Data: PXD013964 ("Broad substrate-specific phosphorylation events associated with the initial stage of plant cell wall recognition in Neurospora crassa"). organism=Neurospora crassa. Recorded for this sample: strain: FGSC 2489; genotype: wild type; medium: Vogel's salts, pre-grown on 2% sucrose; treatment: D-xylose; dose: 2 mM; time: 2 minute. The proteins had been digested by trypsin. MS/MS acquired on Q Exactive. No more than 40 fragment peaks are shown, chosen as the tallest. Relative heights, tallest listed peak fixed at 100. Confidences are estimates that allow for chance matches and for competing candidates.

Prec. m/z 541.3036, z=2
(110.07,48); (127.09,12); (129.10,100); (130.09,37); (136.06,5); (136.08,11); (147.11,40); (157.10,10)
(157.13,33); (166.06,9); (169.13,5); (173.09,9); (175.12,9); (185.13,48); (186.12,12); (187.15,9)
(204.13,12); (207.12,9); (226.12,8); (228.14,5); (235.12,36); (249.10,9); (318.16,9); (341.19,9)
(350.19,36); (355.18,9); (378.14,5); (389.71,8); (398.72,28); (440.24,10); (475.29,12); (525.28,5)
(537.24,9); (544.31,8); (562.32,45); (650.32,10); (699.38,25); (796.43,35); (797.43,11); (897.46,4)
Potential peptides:
1) LATPHSGTGIK [0.99]
Calculated monoisotopic mass: 1080.5928 Da | Mass error: -0.1 ppm | Explained intensity: 78% | Backbone bonds with an ion: 6 of 10 | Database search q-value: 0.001 | Peptide ends: one end was not made by the enzyme | Residues the ladder does not order: L1-A2, G7-I10
Peak annotations:
(110.07,48) imm. H; (127.09,12) unassigned; (129.10,100) y1-18; (130.09,37) y1-17; (136.06,5) unassigned; (136.08,11) unassigned; (147.11,40) y1; (157.10,10) unassigned
(157.13,33) a2; (166.06,9) unassigned; (169.13,5) unassigned; (173.09,9) internal AT; (175.12,9) unassigned; (185.13,48) b2; (186.12,12) unassigned; (187.15,9) unassigned
(204.13,12) unassigned; (207.12,9) internal PH-28; (226.12,8) unassigned; (228.14,5) unassigned; (235.12,36) internal PH; (249.10,9) unassigned; (318.16,9) unassigned; (341.19,9) y7-18(2+)
(350.19,36) y7(2+); (355.18,9) unassigned; (378.14,5) unassigned; (389.71,8) y8-18(2+); (398.72,28) y8(2+); (440.24,10) y9-18(2+); (475.29,12) y5; (525.28,5) unassigned
(537.24,9) internal PHSGTG; (544.31,8) y6-18; (562.32,45) y6; (650.32,10) unassigned; (699.38,25) y7; (796.43,35) y8; (797.43,11) unassigned; (897.46,4) unassigned